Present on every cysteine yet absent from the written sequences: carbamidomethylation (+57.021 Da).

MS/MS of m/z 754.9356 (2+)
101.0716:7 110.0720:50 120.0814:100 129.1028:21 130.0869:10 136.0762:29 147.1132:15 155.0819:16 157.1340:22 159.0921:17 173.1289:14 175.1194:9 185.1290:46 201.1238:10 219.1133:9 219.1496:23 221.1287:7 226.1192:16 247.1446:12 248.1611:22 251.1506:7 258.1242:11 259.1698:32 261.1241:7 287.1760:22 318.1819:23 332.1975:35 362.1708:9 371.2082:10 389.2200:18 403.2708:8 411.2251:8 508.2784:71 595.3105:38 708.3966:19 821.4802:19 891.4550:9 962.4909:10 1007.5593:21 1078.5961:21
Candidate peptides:
  IAFVAWLLSPYTK (90%)
Modified residues: none | Mass error: +8.5 ppm | Explained intensity: 77% | Protein match: Receptor expression-enhancing protein 1 (REEP1, Q9H902) | Precursor neutral mass: 1507.857 Da | Order not fixed by the main ion series: I1-A2
Fragment matches: 147.1132 y1 | 248.1611 y2 | 411.2251 y3 | 508.2784 y4 | 595.3105 y5 | 708.3966 y6 | 821.4802 y7 | 1007.5593 y8 | 1078.5961 y9 | 185.1290 b2 | 332.1975 b3 | 129.1028 y1-H2O | 130.0869 y1-NH3 | 157.1340 a2 | 173.1289 internal LS-CO | 201.1238 internal LS | 219.1133 internal AF | 219.1496 internal FV-CO | 247.1446 internal FV | 258.1242 internal AW | 261.1241 internal PY | 318.1819 internal AFV | 362.1708 internal PYT | 371.2082 internal AWL | 389.2200 internal AFVA | 120.0814 imm(F) | 136.0762 imm(Y) | 159.0921 imm(W)

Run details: Taxonomy: Homo sapiens. Lysis in SDC buffer, reduction/alkylation, trypsin/LysC digestion; basic reversed-phase fractionation into 96 fractions concatenated into pools; K-ε-GG antibody diGly enrichment; nanoLC (50 cm C18) on Q Exactive HF-X, DDA Top12 HCD for library. Conditions of this sample: strain: U2OS; material: cells; treatment: MG132 (proteasome inhibitor); dose: 10 µM; time: 4 h; medium: DMEM with 10% fetal bovine serum; extract: diGly (K-ε-GG) antibody enrichment; fraction: pool P1. Digest: trypsin. Fragmentation type: HCD.